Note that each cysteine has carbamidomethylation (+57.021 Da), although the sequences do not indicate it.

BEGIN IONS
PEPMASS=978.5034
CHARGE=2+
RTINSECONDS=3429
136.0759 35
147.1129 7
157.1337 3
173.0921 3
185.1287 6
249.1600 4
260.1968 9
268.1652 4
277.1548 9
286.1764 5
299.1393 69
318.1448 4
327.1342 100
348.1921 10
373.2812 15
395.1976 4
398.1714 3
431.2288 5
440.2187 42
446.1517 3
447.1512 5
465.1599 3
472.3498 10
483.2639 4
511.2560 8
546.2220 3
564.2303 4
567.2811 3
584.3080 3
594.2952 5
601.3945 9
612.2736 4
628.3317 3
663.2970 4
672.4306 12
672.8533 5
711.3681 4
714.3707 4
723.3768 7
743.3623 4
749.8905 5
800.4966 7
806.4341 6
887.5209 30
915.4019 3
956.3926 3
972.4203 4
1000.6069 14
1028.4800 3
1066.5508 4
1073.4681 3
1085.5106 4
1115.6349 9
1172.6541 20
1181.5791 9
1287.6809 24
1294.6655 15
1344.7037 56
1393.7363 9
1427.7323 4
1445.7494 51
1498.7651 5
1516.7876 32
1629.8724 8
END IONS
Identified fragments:
136.0759	imm Y
147.1129	y1
157.1337	internal LA-CO
173.0921	internal AT
185.1287	internal LA
249.1600	internal YL-CO
260.1968	y2
268.1652	internal LAT-H2O
277.1548	internal YL
286.1764	internal LAT
299.1393	a2
327.1342	b2
348.1921	internal YLA
373.2812	y3
440.2187	b3
472.3498	y4
483.2639	a4
511.2560	b4
594.2952	b5-H2O
601.3945	y5
672.4306	y6
672.8533	y13^2+
714.3707	y14-H2O^2+
723.3768	y14^2+
749.8905	y15-H2O^2+
800.4966	y7
806.4341	y16-H2O^2+
887.5209	y8
956.3926	b9
1000.6069	y9
1115.6349	y10
1172.6541	y11
1287.6809	y12
1344.7037	y13
1427.7323	y14-H2O
1445.7494	y14
1498.7651	y15-H2O
1516.7876	y15
1629.8724	y16
Matches: {"YYLATGN[+0.9840]GDISQAEVLLK": 0.99}
Theoretical neutral mass: 1954.9888 Da | Mass error: +1.8 ppm | Cleavages seen: 16 of 17 | From protein: Protein HflC (hflC, A0A6L9JP40) | Position in protein: 103-120 | Protein's organism: Photorhabdus laumondii

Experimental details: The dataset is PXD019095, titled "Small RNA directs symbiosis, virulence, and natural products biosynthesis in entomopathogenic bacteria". This one is from Photorhabdus laumondii. Cell pellets lysed in deoxycholate buffer, reduced with TCEP, alkylated with chloroacetamide, trypsin digested, desalted on C18 spin columns; nanoLC C18 30 min gradient on Q Exactive Plus, label-free quantification. The proteins were cleaved with trypsin.